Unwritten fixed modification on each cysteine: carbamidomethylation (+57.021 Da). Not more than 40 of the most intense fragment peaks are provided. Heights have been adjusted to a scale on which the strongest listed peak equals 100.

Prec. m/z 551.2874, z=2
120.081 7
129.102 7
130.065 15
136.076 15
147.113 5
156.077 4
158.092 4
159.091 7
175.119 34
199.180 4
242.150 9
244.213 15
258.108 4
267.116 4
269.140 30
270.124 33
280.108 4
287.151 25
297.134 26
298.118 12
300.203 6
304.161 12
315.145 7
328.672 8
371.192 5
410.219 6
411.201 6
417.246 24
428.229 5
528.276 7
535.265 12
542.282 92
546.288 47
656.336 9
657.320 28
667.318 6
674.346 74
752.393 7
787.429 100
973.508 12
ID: QWLQEIER (confidence 99%)
Calculated mass: 1100.5615 Da
Bond coverage: 7 of 7
Source protein: Rab family GTPase (EHI_108610, A0A8U0WPG2)
Precursor neutral mass: 1100.560 Da
Stretches of unproven order: none
Annotation:
158.092	y(1)-NH3
159.091	imm. W
175.119	y(1)
242.150	int(LQ)
258.108	int(QE)
287.151	a(2)
297.134	b(2)-H2O
298.118	b(2)-NH3
304.161	y(2)
315.145	b(2)
328.672	y(5)-H2O++
371.192	int(LQE)
410.219	b(3)-H2O
411.201	b(3)-NH3
417.246	y(3)
428.229	b(3)
528.276	y(4)-H2O
542.282	precursor-H2O++
546.288	y(4)
656.336	y(5)-H2O
657.320	y(5)-NH3
667.318	b(5)-H2O
674.346	y(5)
787.429	y(6)
973.508	y(7)

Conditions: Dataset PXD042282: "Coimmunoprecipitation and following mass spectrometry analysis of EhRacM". Organism: Entamoeba histolytica HM-1:IMSS. Proteins were digested with trypsin. Instrument | Orbitrap Fusion Lumos.